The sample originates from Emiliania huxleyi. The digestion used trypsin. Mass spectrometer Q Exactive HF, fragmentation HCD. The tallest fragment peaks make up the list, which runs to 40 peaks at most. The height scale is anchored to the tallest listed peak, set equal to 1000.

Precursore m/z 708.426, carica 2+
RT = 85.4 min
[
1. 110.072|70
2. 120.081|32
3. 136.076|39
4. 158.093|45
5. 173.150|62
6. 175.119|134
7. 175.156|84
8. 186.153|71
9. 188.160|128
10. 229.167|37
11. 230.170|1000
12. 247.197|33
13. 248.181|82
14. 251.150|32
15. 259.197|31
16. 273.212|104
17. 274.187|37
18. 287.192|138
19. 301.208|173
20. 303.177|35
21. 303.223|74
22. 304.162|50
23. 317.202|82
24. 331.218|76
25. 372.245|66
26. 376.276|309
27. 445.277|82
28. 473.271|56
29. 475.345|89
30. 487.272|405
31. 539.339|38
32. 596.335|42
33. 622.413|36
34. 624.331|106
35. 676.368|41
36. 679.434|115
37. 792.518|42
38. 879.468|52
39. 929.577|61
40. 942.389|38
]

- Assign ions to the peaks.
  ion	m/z
y1 +K[TMT6plex]	376.276
y2 +V	475.345
y3 +F	622.413
y4 +G	679.434
y5 +L	792.518
y6 +H	929.577
b1 +[TMT6plex]-A	301.208
b2 +A	372.245
b3 +D	487.272
b4 +H	624.331
a1	273.212
a4	596.335
immonium H	110.072
immonium F	120.081
whole tag	230.170

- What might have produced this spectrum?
  [TMT6plex]-AADHLGFVK[TMT6plex] (very high)